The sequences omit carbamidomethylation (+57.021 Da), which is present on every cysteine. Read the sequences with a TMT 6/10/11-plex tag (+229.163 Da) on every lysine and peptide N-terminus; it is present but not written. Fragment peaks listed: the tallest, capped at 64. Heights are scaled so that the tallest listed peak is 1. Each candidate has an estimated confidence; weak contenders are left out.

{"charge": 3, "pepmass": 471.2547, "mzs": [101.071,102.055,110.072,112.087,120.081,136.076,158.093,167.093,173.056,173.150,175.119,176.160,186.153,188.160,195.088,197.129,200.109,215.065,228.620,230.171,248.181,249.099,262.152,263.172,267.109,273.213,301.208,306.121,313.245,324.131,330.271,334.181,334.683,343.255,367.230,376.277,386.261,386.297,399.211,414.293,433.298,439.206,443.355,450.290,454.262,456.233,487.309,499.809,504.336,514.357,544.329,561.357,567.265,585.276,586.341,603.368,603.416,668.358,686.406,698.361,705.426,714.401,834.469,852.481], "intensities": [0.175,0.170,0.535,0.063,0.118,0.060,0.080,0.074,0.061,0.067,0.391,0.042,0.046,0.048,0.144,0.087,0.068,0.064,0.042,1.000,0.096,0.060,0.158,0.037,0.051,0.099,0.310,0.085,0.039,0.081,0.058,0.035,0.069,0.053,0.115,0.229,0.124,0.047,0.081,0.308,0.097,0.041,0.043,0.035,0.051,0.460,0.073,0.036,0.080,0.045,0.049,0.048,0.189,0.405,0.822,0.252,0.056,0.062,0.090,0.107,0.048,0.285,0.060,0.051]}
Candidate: ALGDQLEGHSR
Confidence in the match: 99%
Monoisotopic mass: 1410.7418 Da
Explained intensity: 71%
Bonds covered: 9 of 10
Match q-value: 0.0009
From protein: OTU domain-containing protein 3 (OTUD3, Q5T2D3)
Protein positions: 80-90
Observed mass: 1410.742 Da
Order not fixed by the main ion series: G3-D4
Assignments: 230.17 tag ion | 586.34 b4 | 110.07 H immonium | 456.23 y4 | 585.28 y5 | 175.12 y1 | 301.21 b1 | 414.29 b2 | 714.40 b5 | 567.27 y5-H2O | 101.07 Q immonium | 102.06 E immonium | 262.15 y2 | 195.09 internal-GH | 698.36 y6 | 273.21 a1 | 686.41 a5 | 306.12 internal-EGH-H2O | 324.13 internal-EGH | 399.21 y3 | 158.09 y1-NH3 | 167.09 internal-GH-CO | 200.11 y3^2+ | 112.09 R-NH3 immonium | 173.06 internal-GD | 386.30 a2 | 228.62 y4^2+ | 439.21 y4-NH3

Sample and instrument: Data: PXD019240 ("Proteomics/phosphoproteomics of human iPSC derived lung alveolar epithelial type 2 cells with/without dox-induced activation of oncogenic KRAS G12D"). Biological source: Homo sapiens. Digested with trypsin. Spectra were acquired on Q Exactive HF-X. Note that fragments of known charge are reported as if singly charged.